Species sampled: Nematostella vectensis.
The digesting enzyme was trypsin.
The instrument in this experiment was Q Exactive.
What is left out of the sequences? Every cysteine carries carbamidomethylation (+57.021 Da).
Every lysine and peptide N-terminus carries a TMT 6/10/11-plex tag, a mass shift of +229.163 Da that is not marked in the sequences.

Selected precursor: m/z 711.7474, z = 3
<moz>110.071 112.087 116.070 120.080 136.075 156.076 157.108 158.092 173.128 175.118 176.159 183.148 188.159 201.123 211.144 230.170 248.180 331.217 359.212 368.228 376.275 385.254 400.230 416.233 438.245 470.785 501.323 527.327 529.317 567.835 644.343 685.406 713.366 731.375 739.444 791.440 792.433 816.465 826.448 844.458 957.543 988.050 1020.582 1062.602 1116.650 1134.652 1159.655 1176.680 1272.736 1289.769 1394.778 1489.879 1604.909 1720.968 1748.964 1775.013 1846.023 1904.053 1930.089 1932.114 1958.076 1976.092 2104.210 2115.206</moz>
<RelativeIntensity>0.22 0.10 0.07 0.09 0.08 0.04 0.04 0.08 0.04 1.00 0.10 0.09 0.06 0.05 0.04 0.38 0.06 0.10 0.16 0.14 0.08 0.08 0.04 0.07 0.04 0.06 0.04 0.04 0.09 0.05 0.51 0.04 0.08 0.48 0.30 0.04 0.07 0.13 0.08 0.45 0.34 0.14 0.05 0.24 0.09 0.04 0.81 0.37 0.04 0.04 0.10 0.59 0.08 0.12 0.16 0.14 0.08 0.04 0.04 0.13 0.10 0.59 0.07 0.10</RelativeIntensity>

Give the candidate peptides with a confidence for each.
1) EGLDSILPPSRPSGLPLR [99%]

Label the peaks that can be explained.
175.118 (y1+), 385.254 (y3+), 739.444 (y7+), 1176.680 (y11+), 1289.769 (y12+), 1489.879 (y14+), 1604.909 (y15+), 1775.013 (y17+), 359.212 (b1+), 416.233 (b2+), 529.317 (b3+), 644.343 (b4+), 731.375 (b5+), 844.458 (b6+), 957.543 (b7+), 1394.778 (b11+), 1748.964 (b15+), 1846.023 (b16+), 157.108 (y1-H2O+), 158.092 (y1-NH3+), 368.228 (y3-NH3+), 1062.602 (y10-NH3+), 1159.655 (y11-NH3+), 1272.736 (y12-NH3+), 713.366 (b5-H2O+), 826.448 (b6-H2O+), 331.217 (a1+), 501.323 (a3+), 816.465 (a6+), 1720.968 (a15+), 173.128 (int. SI-CO), 183.148 (int. LP-CO), 201.123 (int. SI), 211.144 (int. LP), 438.245 (int. PPSR), 112.087 (imm R-NH3), 230.170 (whole tag)

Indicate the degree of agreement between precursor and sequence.
The mass error is +2.2 ppm, as the calculated m/z is 711.7458.

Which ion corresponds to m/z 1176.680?
The peak at m/z 1176.680 is assigned to y11+, which represents the last 11 residues (PPSRPSGLPLR), charge 1+.

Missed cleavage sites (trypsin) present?
Zero.

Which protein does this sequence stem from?
Elongation factor 1-alpha (NEMVEDRAFT_v1g247215, A7SSW8), residues 236 to 253; it is shared, with other genes numbering 1.